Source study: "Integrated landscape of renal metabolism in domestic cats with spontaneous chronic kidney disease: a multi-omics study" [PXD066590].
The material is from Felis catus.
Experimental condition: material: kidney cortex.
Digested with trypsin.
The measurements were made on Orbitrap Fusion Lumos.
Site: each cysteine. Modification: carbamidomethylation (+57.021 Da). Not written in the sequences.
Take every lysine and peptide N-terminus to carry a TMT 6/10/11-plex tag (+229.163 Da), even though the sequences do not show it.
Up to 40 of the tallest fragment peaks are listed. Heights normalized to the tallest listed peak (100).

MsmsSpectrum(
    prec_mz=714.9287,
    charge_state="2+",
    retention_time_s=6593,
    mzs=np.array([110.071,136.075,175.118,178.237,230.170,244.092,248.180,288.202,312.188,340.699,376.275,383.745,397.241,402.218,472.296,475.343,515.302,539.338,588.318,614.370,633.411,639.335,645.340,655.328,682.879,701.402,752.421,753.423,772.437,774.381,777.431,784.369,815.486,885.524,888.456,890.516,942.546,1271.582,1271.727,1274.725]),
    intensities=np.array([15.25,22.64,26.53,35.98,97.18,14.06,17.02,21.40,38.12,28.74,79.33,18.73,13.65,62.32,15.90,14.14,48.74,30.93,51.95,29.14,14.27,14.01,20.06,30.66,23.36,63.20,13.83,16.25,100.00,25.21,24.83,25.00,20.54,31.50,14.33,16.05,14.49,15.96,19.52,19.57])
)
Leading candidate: GDIVYIYK, very high
Formula: C63[13C]8H111N11[15N]2O17
Precursor mass error: -0.1 ppm
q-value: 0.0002
Species: Felis catus
Measured neutral mass: 1427.843 Da
Peak assignments:
136.075,imm(Y)
230.170,whole tag
376.275,y_1+
402.218,b_2+
515.302,b_3+
539.338,y_2+
614.370,b_4+
777.431,b_5+
815.486,y_4+
890.516,b_6+